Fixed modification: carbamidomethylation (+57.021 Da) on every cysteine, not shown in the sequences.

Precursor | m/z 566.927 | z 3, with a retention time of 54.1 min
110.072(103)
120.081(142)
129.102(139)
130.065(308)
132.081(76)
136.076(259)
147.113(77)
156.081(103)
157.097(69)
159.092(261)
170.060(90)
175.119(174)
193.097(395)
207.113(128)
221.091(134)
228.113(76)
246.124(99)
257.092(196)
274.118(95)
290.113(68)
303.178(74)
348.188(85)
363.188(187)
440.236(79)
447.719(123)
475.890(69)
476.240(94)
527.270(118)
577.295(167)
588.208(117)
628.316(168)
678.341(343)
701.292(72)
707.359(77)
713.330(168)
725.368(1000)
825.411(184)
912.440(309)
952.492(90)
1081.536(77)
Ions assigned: y1 175.119; y2 303.178; y3 440.236; y4 527.270; y5 628.316; y6 725.368; y6^2+ 363.188; y8 952.492; y9 1081.536; y12^2+ 713.330; y12^3+ 475.890; b2 274.118; y6-18 707.359; a2 246.124; internal PSCEN 588.208; internal PSCENL 701.292; imm. H 110.072; imm. W 159.092
Top candidate: WSPSCENLPTSHQR
Assignment confidence: confident
Molecular formula: C71H107N23O24S | Monoisotopic mass: 1697.7580 Da | Explained intensity: 46% | Protein's organism: Homo sapiens | Neutral mass: 1697.759 Da

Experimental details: Sample: Homo sapiens. Sample details: material: ejaculated spermatozoa. Digestion of the proteins employed trypsin. The technique used to fragment the peptides was HCD.